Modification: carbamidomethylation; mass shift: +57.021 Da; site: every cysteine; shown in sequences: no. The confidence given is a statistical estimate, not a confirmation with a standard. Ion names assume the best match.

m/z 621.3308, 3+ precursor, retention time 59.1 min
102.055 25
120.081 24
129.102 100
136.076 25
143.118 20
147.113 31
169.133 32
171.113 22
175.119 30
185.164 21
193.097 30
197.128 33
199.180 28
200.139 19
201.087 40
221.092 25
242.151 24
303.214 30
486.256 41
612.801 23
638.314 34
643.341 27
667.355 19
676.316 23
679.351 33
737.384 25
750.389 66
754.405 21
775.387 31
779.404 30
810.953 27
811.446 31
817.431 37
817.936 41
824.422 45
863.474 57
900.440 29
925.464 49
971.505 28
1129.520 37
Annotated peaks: 175.119 = y1 +R | 303.214 = y2 +K | 679.351 = y5 +FND | 750.389 = y6 +A | 863.474 = y7 +I | 900.440 = b8 | 102.055 = imm(E) | 120.081 = imm(F)
Peptide: NAKETIDQVIAFNDKR
P(correct): 0.90
Share of listed intensity explained: 22%
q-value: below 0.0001
Order not fixed by the main ion series: N1-Q8, F12-D14
Likely co-fragmented peptide: IGM[+15.9949]TSVFSAEGK [z=2] - 147.113 = y1 | 171.113 = b2 | 638.314 = y6 | 737.384 = y7 | 925.464 = y9 | 1129.520 = y11

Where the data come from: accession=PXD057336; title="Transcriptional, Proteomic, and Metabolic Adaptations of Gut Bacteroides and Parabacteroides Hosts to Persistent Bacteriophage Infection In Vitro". Proteins were digested with trypsin. Fragment spectra were generated by HCD and measured on Orbitrap Exploris 480.